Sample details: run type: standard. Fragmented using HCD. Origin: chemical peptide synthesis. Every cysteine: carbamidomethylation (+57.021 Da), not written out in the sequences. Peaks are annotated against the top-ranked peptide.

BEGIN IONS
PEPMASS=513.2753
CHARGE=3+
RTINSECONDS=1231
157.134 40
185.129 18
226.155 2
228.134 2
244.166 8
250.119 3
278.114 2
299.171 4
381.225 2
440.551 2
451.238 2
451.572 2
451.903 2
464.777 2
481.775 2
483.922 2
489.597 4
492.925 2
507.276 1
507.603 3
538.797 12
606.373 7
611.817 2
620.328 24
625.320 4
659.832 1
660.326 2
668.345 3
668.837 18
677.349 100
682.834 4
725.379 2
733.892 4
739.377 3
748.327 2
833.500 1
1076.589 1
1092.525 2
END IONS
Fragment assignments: {"y2": 244.166, "y3": 381.225, "y5": 606.373, "y7": 833.500, "y8 2+": 481.775, "y9": 1076.589, "y9 2+": 538.797, "y10 2+": 620.328, "y11 2+": 677.349, "y11 3+": 451.903, "y12 2+": 733.892, "y12 3+": 489.597, "b2": 185.129, "b3": 299.171, "y2-H2O": 226.155, "y10-NH3 2+": 611.817, "y11-H2O 2+": 668.345, "y11-NH3 2+": 668.837, "y12-NH3 2+": 725.379, "a2": 157.134, "parent-H2O 3+": 507.276, "parent-NH3 3+": 507.603, "int. LN": 228.134, "int. NY-CO": 250.119, "int. NY": 278.114}
Best candidate: ALNYNENLPKHPK
ID confidence: 99%
PTMs: none | Formula: C69H108N20O20 | Cleavages seen: 9 of 12 | Precursor neutral mass: 1536.804 Da | Stretches of unproven order: N7-L8, P9-K10, P12-K13